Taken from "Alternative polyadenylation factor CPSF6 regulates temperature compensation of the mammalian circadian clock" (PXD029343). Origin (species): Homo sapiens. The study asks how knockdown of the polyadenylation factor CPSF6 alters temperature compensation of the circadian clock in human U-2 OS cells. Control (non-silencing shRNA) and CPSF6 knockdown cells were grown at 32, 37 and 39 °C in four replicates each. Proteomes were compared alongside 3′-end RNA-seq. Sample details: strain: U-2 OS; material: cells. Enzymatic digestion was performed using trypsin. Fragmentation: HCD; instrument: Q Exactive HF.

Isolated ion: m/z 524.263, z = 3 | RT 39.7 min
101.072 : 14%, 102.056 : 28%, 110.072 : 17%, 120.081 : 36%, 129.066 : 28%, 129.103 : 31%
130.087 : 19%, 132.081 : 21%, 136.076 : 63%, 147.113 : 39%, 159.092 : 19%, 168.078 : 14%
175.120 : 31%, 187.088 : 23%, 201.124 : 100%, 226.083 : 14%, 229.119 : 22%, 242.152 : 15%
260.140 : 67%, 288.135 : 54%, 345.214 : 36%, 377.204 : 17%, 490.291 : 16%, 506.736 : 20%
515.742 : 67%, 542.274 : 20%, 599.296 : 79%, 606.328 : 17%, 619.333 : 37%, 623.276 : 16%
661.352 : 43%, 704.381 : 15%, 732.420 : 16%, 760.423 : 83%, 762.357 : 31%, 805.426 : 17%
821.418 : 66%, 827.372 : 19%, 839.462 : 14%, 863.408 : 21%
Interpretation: ENEM[+15.9949]LVTVAHFHK [uncertain]
Precursor neutral mass: 1569.767 Da
Annotation:
- 102.056: a1
- 110.072: immonium H
- 120.081: immonium F
- 129.103: y1-H2O
- 130.087: y1-NH3
- 147.113: y1
- 226.083: b2-H2O
- 839.462: y7
Further peaks fit a co-eluting peptide: QGTYGGYFR, 2+, precursor 524.75. Ions: y1 175.120, y4 542.274, y5 599.296, y6 762.357, y7 863.408